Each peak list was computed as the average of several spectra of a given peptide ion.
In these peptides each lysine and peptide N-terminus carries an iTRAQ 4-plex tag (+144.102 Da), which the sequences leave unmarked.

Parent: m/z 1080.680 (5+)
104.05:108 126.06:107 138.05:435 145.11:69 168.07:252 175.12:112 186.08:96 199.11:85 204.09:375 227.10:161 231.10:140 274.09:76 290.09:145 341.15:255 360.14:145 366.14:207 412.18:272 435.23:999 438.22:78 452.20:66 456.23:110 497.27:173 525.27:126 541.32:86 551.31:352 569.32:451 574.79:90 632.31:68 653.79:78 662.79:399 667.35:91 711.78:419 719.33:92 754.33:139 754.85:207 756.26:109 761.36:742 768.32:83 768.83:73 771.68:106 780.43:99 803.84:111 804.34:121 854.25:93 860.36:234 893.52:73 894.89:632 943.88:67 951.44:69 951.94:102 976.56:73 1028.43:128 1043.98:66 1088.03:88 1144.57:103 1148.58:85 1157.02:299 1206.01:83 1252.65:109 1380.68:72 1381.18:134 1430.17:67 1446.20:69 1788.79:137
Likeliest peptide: HSSLPT[Phospho]ESDEDIAPAQRVDIITEEMPENALPS[Phospho]DEDDKDPNDPYR
Confidence: 0.50
Also possible: HSSLPTES[Phospho]DEDIAPAQRVDIITEEMPENALPS[Phospho]DEDDKDPNDPYR 0.40
Protein match: AP-3 complex subunit delta-1 (Ap3d1, O54774)
Position in protein: 753-796
Organism: Mus musculus
Peak annotations under the best match: 435.23 = y(3) | 761.36 = y(6) | 894.89 = y(14)-H3PO4^2 | 569.32 = b(4) | 711.78 = b(11)^2 | 662.79 = b(11)-H3PO4^2 | 551.31 = b(4)-H2O | 1157.02 = y(19)-H3PO4^2 | 412.18 = int PENA | 341.15 = int PEN | 754.85 = b(13)-H3PO4^2 | 227.10 = int PE | 360.14 = int TEE | 231.10 = int TE | 1788.79 = y(14)-H3PO4 | 1381.18 = b(24)-H3PO4^2+i | 525.27 = int PENAL | 804.34 = y(19)^3 | 175.12 = y(1) | 803.84 = b(13)^2 | 456.23 = b(3) | 104.05 = imm. M | 1144.57 = b(20)-H3PO4^2 | 951.94 = y(15)-H3PO4^2+i | 719.33 = b(12)-H3PO4^2 | 667.35 = int PAQRVD | 574.79 = y(8)^2 | 1088.03 = b(19)-H3PO4^2 | 541.32 = a(4) | 199.11 = int PE-CO | 1148.58 = y(8) | 1206.01 = y(19)^2 | 768.32 = b(12)^2 | 438.22 = b(3)-H2O | 768.83 = b(12)^2+i | 1380.68 = b(24)-H3PO4^2 | 145.11 = tag ion | 951.44 = y(15)-H3PO4^2 | 1446.20 = b(25)-H3PO4^2 | 632.31 = y(9)^2 | 943.88 = y(14)^2 | 1043.98 = y(17)-H3PO4^2

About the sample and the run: The sample originates from Mus musculus. Fragmentation method: HCD.